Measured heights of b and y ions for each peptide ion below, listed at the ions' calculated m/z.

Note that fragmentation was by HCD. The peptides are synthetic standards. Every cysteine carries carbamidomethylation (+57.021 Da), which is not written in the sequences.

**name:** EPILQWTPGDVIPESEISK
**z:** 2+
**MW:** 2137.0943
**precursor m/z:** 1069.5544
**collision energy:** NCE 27
#mz	I(rel) [%]	annotation
453.271	12	b4
581.329	14	b5
789.399	72	y7
868.456	23	b7
1001.551	9	y9
1270.652	100	y12
1349.710	9	b12
1371.700	42	y13
1557.780	28	y14
1685.838	12	y15

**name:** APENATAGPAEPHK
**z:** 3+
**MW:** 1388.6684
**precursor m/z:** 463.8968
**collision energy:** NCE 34
#mz	I(rel) [%]	annotation
147.113	15	y1
169.097	18	b2
191.116	2	y3(2+)
284.172	19	y2
298.140	13	b3
339.682	85	y6(2+)
368.193	45	y7(2+)
381.224	100	y3
403.711	5	y8(2+)
412.183	27	b4
483.220	19	b5
510.267	15	y4
546.775	2	y11(2+)
581.304	60	y5
584.267	21	b6
611.297	5	y12(2+)
655.305	6	b7
659.823	4	y13(2+)
678.357	56	y6
712.326	20	b8
735.378	47	y7
806.416	22	y8
880.416	2	b10
907.463	9	y9
978.500	4	y10
1092.543	2	y11

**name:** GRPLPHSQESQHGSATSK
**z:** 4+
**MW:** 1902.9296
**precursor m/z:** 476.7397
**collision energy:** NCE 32
#mz	I(rel) [%]	annotation
147.113	50	y1
234.145	26	y2
329.693	50	b6(2+)
335.193	16	y3
344.175	38	y7(2+)
373.209	20	b7(2+)
424.267	60	b4
437.238	18	b8(2+)
452.225	33	b12(3+)
471.232	43	b13(3+)
493.262	29	y5
494.231	38	y14(3+)
500.243	46	b14(3+)
501.759	23	b9(2+)
523.922	25	b15(3+)
545.275	67	b10(2+)
550.283	100	y6
609.305	49	b11(2+)
623.787	40	y12(2+)
658.378	26	b6
687.342	36	y7

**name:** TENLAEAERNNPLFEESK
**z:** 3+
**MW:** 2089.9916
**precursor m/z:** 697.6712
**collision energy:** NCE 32
#mz	I(rel) [%]	annotation
147.113	17	y1
231.098	91	b2
234.145	55	y2
345.140	47	b3
363.187	18	y3
425.221	4	y7(2+)
458.225	9	b4
492.230	24	y4
529.262	2	b5
617.315	8	y10(2+)
621.789	2	b11(2+)
639.298	30	y5
670.315	1	b12(2+)
681.836	8	y11(2+)
717.355	31	y12(2+)
752.383	6	y6
781.876	46	y13(2+)
800.392	2	b14(2+)
817.394	100	y14(2+)
849.435	25	y7
864.913	3	b15(2+)
873.936	29	y15(2+)
930.958	69	y16(2+)
963.478	3	y8
995.479	16	y17(2+)
1014.485	2	b9
1077.521	3	y9
1233.622	2	y10
1242.571	3	b11
1362.665	2	y11
1433.702	2	y12
1562.745	2	y13
1633.782	1	y14